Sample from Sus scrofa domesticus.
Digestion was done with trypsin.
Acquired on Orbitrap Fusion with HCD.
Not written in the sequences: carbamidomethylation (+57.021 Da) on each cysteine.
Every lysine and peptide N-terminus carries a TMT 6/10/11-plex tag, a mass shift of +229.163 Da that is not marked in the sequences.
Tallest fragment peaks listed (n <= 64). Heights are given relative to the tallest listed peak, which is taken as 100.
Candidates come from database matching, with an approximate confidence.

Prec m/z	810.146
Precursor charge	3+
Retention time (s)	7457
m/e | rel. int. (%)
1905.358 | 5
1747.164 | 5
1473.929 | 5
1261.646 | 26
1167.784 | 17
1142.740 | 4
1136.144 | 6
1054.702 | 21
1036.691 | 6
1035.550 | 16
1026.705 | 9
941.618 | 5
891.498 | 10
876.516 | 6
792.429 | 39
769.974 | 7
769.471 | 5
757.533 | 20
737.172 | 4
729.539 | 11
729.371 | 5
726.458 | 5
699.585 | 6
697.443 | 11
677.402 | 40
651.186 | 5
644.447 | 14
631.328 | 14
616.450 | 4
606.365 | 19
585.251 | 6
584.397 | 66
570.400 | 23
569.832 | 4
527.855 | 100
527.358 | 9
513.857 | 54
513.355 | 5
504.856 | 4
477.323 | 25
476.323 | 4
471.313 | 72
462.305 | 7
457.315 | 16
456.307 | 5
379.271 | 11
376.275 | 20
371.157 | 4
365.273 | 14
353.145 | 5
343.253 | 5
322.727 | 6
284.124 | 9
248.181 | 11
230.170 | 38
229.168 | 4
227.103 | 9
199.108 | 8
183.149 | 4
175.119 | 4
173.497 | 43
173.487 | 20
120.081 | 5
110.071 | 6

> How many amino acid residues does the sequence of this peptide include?
Residue count: 17.

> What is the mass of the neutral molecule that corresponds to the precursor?
Evaluating 3 × (m/z − 1.00728) gives 2427.416 Da.

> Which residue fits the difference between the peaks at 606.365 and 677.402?
Gap 71.037: alanine (A), residue mass 71.037.

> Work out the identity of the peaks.
int(PE-CO) 199.108, int(PE) 227.103, cleaved tag 230.170, int(PEG) 284.124, b2++ 322.727, int(PEGS) 371.157, y1+ 376.275, b3++ 379.271, b5-H2O++ 462.305, b5++ 471.313, y2+ 477.323, b6++ 527.855, b7++ 584.397, int(PEGSVD) 585.251, y3+ 606.365, a2+ 616.450, y10++ 631.328, b2+ 644.447, y4+ 677.402, b9++ 697.443, a3+ 729.539, b3+ 757.533, b11++ 769.471, b11++ isotope 769.974, y5+ 792.429, b13++ 876.516, y6+ 891.498, b5+ 941.618, a6+ 1026.705, y8+ 1035.550, b6-H2O+ 1036.691, b6+ 1054.702, b7+ 1167.784, y10+ 1261.646

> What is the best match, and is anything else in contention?
GKIPSLLPEGSVDAETK
P(correct): 99%

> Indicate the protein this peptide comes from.
Plasminogen activator inhibitor 2 (SERPINB2, F1SMW7), residues 204 to 220; number of other genes with the same peptide: 2.

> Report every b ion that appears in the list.
b2, b3, b5, b6, b7, b9, b11 and b13.

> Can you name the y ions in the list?
y1, y2, y3, y4, y5, y6, y8 and y10.